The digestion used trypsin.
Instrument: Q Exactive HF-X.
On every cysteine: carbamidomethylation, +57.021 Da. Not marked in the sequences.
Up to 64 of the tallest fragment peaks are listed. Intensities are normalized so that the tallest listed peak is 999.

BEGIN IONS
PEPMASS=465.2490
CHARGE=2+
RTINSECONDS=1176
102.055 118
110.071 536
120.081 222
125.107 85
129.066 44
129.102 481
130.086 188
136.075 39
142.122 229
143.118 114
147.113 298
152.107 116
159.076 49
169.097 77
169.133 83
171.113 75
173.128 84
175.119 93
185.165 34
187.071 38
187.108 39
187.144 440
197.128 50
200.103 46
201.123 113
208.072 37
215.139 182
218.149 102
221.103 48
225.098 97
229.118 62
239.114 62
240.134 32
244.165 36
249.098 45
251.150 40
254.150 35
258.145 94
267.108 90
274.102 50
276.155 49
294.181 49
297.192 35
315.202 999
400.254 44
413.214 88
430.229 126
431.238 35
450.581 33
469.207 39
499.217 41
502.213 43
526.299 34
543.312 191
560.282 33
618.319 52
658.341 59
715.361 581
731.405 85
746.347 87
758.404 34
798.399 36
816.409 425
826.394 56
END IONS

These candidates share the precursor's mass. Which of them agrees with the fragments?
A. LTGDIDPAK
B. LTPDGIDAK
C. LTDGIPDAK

(A)

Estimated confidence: very high, 99%
Peak annotations: 315.202: y3, 715.361: y7, 129.102: y1-H2O, 187.144: a2, 816.409: y8, 147.113: y1, 543.312: y5, 130.086: y1-NH3, 215.139: b2, 430.229: y4, 201.123: y2-NH3, 218.149: y2, 169.097: internal PA, 229.118: internal DI, 658.341: y6, 274.102: internal TGD, 197.128: b2-H2O, 159.076: internal TG, 798.399: y8-H2O, 244.165: a3, 254.150: b3-H2O, 297.192: y3-H2O